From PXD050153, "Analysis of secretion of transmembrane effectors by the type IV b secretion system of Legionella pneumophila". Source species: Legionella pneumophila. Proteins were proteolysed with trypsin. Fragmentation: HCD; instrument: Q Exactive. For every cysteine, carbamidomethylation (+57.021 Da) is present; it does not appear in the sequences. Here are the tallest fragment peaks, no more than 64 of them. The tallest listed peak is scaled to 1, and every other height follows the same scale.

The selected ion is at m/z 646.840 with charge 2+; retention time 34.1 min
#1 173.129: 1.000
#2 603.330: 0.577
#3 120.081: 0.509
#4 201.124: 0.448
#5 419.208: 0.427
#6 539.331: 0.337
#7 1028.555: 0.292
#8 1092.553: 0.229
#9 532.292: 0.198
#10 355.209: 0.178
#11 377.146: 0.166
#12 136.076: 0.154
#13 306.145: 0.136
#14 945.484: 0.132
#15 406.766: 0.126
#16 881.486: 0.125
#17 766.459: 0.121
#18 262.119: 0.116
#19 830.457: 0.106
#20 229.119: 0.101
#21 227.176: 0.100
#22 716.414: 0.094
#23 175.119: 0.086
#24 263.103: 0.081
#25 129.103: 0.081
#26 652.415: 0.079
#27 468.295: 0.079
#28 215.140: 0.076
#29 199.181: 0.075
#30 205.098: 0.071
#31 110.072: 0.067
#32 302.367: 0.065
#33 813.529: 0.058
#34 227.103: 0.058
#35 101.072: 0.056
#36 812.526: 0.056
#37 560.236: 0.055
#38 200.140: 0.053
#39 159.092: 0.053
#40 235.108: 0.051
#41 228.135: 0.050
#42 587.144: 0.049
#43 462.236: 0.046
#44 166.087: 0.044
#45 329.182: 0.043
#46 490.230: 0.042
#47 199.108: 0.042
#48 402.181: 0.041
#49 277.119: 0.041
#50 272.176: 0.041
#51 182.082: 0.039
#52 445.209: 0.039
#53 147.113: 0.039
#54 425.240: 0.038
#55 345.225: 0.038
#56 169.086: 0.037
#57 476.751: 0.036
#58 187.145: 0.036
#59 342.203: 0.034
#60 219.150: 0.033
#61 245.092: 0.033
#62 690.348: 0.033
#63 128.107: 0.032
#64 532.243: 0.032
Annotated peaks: 175.12 -> y1, 419.21 -> y3, 532.29 -> y4, 603.33 -> y5, 716.41 -> y6, 830.46 -> y7, 945.48 -> y8, 1092.55 -> y9, 201.12 -> b2, 690.35 -> b6, 355.21 -> y3-64, 402.18 -> y3-17, 468.30 -> y4-64, 539.33 -> y5-64, 652.42 -> y6-64, 766.46 -> y7-64, 881.49 -> y8-64, 1028.56 -> y9-64, 445.21 -> b4-18, 560.24 -> b5-17, 173.13 -> a2, 200.14 -> NI-28 internal, 228.14 -> NI internal, 235.11 -> FD-28 internal, 263.10 -> FD internal, 377.15 -> FDN internal, 490.23 -> FDNI internal, 120.08 -> Imm-F
Top hit: TVFDNIALPM(ox)R [near certain, 99%]
Chemical formula: C57H93N15O17S
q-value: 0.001
Neutral mass: 1291.665 Da